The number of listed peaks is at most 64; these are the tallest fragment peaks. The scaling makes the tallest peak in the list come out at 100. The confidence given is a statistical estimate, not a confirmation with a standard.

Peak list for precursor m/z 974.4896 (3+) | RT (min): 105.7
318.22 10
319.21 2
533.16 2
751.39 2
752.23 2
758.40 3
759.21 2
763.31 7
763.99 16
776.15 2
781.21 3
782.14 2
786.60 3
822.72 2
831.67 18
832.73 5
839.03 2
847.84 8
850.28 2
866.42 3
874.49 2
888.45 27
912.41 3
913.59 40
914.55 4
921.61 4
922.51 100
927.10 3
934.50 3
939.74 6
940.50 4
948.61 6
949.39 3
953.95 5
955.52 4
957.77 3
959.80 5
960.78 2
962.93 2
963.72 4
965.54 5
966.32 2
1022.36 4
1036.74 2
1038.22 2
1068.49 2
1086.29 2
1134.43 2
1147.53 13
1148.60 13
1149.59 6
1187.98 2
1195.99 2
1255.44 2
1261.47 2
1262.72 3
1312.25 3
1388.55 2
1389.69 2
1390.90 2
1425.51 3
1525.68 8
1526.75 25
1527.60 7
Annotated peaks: {"y2-NH3": 318.22, "y13 2+": 763.31, "b13 2+": 831.67, "b5": 850.28, "b14 2+": 888.45, "b6": 965.54, "b7": 1022.36, "y19 2+": 1036.74, "y10": 1147.53, "y12": 1388.55, "y12 M+1": 1389.69, "y13": 1525.68}
Potential peptides:
  (tmt)-VMQYVN(deam)GATTTHQLPVAEAMLTC(cam)R (confidence 0.80)
Observed mass: 2920.447 Da

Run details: Biological source: Mus musculus. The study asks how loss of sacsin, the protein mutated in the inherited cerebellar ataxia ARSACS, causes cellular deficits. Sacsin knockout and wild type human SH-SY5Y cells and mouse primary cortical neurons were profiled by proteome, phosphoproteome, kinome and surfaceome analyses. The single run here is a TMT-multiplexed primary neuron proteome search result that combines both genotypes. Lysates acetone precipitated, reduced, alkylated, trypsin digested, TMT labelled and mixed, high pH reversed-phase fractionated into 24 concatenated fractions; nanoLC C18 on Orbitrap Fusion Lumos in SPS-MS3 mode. Proteins were digested with trypsin. Which fragmentation method? CID. Expect fragment mass errors of up to 0.5 m/z.